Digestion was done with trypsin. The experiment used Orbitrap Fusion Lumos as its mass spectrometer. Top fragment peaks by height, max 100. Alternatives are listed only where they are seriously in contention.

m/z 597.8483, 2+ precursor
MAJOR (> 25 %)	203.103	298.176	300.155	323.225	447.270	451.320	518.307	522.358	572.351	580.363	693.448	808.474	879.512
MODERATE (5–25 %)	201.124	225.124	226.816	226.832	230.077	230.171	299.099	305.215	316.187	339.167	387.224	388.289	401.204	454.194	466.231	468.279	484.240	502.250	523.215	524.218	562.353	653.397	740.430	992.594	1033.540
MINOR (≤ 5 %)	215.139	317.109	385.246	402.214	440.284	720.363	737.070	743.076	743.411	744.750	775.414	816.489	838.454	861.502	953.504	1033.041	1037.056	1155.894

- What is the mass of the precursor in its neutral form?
  It is 1193.682 Da, since (m/z − 1.00728) × 2 gives that value.

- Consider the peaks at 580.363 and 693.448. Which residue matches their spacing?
  The gap amounts to 113.085; the matching residue is leucine or isoleucine (L/I) at residue mass 113.084.

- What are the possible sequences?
  TTIADIEK(tmtpro)
Confidence in the match: 0.99

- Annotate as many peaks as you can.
  y1+ = 451.320, y2+ = 580.363, y3+ = 693.448, y4+ = 808.474, y5+ = 879.512, y6+ = 992.594, b2+ = 203.103, b3+ = 316.187, b4+ = 387.224, b5+ = 502.250, y2-H2O+ = 562.353, y5-H2O+ = 861.502, b3-H2O+ = 298.176, b5-H2O+ = 484.240, internal TI = 215.139, internal IAD = 300.155, internal TIAD = 401.204, intact tag = 305.215

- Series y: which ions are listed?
  y1, y2, y3, y4, y5 and y6.

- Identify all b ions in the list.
  b2, b3, b4 and b5.

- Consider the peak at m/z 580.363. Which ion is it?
  It is y2+ at m/z 580.363: the last 2 residues (EK), charge 1+.

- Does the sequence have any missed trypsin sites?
  Zero.